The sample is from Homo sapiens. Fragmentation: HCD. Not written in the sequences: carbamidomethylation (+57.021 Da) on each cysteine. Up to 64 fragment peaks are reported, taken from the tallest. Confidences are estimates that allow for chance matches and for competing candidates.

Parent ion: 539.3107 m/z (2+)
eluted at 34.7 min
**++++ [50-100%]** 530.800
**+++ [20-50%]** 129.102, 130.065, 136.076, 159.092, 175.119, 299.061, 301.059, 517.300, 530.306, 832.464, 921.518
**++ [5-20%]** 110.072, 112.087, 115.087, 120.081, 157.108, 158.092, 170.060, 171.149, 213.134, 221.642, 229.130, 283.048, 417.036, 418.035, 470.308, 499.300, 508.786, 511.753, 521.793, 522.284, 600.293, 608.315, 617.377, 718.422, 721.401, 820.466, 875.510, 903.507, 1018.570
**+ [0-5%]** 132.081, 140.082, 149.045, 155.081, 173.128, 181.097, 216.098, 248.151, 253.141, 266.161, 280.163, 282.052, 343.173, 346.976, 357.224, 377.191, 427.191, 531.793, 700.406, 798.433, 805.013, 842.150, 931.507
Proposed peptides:
#1 RTVLFTNAR - secure
Mass error: -2.1 ppm
Bonds covered: 8 of 8
From protein: Exosome RNA helicase MTR4 (MTREX, P42285)
Residues: 494-502
Species: Homo sapiens
Annotated peaks: 112.087 immonium R-NH3, 120.081 immonium F, 157.108 y(1)-H2O+, 158.092 y(1)-NH3+, 175.119 y(1)+, 216.098 int(TN), 229.130 y(2)-NH3+, 343.173 y(3)-NH3+, 357.224 b(3)+, 470.308 b(4)+, 530.306 parent-H2O++, 530.800 parent-NH3++, 608.315 y(5)+, 617.377 b(5)+, 718.422 b(6)+, 721.401 y(6)+, 820.466 y(7)+, 832.464 b(7)+, 875.510 a(8)+, 903.507 b(8)+, 921.518 y(8)+